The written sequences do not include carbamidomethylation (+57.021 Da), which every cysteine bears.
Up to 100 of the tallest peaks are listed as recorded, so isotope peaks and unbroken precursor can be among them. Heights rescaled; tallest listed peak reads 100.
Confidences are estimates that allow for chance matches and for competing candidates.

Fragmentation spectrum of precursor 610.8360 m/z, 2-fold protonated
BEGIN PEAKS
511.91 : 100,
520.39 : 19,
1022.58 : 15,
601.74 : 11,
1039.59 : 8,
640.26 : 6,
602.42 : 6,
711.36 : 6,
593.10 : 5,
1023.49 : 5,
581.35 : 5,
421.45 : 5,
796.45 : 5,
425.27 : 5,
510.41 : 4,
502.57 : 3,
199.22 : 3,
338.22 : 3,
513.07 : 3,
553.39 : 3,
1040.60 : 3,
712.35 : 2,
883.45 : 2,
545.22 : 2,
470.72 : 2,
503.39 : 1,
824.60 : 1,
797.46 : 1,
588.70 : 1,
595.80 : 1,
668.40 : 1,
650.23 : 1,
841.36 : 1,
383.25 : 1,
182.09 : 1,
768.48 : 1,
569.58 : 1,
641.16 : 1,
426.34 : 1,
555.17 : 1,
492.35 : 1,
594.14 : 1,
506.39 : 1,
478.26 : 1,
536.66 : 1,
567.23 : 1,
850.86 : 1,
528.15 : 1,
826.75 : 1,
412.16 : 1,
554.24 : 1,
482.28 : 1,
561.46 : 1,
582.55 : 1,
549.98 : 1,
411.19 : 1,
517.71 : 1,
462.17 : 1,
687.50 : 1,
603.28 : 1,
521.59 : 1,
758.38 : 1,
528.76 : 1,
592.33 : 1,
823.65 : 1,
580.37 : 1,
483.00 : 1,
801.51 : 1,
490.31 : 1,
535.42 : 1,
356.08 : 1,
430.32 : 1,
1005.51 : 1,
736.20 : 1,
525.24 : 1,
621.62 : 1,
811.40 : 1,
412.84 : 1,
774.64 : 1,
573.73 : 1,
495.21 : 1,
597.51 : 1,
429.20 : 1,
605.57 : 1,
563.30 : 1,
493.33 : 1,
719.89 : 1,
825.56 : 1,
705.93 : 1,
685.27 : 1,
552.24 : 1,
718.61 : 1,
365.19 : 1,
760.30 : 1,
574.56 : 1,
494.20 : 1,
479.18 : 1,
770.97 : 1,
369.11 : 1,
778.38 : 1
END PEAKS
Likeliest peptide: VVPTLASQSRY (99%)
Mods: none | Calculated mass: 1219.6561 Da | Precursor mass error: +1.1 ppm | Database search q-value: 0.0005 | Species: Homo sapiens | Observed mass: 1219.657 Da | Residues whose order the peaks leave open: P3-L5, S7-Q8
Fragment ions:
338.22 y2+
425.27 y3+
640.26 y5+
711.36 y6+
1022.58 y9+
511.91 y9++
199.22 b2+
510.41 b5+
581.35 b6+
796.45 b8+
1039.59 b10+
520.39 b10++
601.74 p-H2O++
426.34 y3+ iso1
641.16 y5+ iso1
712.35 y6+ iso1
797.46 b8+ iso1
1023.49 y9+ iso1
1040.60 b10+ iso1

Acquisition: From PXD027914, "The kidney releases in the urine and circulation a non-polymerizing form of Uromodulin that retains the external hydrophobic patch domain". Organism: Homo sapiens. The sample: method: Orbitrap Fusion Lumos, chymotrypsin digest, CID. The enzyme used for digestion was chymotrypsin. Frag. method: CID. Fragment m/z values are accurate only to about 0.5.